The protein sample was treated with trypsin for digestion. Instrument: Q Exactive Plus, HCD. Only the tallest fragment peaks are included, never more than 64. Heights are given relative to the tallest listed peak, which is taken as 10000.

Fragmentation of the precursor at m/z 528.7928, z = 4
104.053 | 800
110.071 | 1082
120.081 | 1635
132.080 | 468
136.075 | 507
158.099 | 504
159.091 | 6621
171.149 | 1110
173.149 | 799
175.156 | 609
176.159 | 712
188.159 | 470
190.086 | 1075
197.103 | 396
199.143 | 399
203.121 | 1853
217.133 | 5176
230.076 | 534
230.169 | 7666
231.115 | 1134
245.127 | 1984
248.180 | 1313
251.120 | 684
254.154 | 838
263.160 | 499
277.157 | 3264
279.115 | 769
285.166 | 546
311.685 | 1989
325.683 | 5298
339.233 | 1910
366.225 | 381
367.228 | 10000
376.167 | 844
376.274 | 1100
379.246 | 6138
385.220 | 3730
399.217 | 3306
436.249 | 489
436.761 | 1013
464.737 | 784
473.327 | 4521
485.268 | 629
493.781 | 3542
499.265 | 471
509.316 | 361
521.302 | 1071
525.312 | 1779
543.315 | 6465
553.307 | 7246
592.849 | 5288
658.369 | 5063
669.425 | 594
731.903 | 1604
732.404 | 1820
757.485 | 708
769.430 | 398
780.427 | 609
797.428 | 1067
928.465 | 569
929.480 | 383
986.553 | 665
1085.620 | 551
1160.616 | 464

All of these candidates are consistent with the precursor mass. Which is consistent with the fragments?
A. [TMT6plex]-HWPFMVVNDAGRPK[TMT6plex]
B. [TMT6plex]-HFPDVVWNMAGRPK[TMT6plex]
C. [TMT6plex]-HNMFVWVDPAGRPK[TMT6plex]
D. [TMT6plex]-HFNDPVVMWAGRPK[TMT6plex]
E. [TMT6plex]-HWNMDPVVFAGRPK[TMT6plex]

Selected: A, [TMT6plex]-HWPFMVVNDAGRPK[TMT6plex]. The b and y ion matches total 21 for A, 5 for B, 5 for C, 5 for D and 8 for E.

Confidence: 99%
Peak identities:
  376.274 y1 +K[TMT6plex]
  473.327 y2 +P
  757.485 y5 +AGR
  379.246 y5(2+)
  436.761 y6(2+) +D
  986.553 y7 +N
  493.781 y7(2+)
  1085.620 y8 +V
  543.315 y8(2+)
  592.849 y9(2+) +V
  658.369 y10(2+) +M
  731.903 y11(2+) +F
  780.427 y12(2+) +P
  367.228 b1 +[TMT6plex]-H
  553.307 b2 +W
  277.157 b2(2+)
  325.683 b3(2+) +P
  797.428 b4 +F
  399.217 b4(2+)
  928.465 b5 +M
  464.737 b5(2+)
  669.425 y4-17
  485.268 y7-17(2+)
  339.233 a1
  525.312 a2
  769.430 a4
  171.149 int(VV-28)
  199.143 int(VV)
  203.121 int(MV-28)
  217.133 int(PF-28)
  230.076 int(ND)
  231.115 int(MV)
  245.127 int(PF)
  251.120 int(FM-28)
  279.115 int(FM)
  285.166 int(AGR)
  376.167 int(PFM)
  104.053 imm M
  110.071 imm H
  120.081 imm F
  159.091 imm W
  230.169 tag ion
  732.404 y11(2+) 13C